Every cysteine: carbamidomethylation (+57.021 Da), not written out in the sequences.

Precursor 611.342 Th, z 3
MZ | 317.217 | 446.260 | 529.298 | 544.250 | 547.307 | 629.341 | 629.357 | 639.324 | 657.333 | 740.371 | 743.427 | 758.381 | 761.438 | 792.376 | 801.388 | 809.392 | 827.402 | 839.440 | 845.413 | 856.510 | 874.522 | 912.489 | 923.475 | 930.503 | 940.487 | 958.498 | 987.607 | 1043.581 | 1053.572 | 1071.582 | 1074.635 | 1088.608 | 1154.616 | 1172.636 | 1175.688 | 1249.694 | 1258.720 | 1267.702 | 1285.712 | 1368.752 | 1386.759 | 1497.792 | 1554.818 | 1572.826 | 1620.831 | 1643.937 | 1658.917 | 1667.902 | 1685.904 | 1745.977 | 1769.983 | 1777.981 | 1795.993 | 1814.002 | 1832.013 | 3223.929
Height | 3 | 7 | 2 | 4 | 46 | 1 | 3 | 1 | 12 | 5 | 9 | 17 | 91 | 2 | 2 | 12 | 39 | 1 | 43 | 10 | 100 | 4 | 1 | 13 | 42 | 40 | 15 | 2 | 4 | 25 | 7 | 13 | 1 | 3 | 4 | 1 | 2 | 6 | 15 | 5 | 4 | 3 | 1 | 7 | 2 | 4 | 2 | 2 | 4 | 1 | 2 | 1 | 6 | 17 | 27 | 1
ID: TLVSQSNDLSSLRAKGR
Confidence: weak
Not ruled out: none found
Observed mass: 1831.004 Da
Fragment ions: b5 529.298, y8-H2O 856.510, y8 874.522, y9 987.607

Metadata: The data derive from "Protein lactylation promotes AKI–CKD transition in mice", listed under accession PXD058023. Derived from Mus musculus. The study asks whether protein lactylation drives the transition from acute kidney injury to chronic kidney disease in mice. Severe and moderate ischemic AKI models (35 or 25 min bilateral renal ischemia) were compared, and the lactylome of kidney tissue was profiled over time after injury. Recorded for this sample: material: kidney. Digestion was done with trypsin. Measurements were performed with timsTOF Pro as the instrument. The software merged each recognised isotope cluster into one peak at charge 1.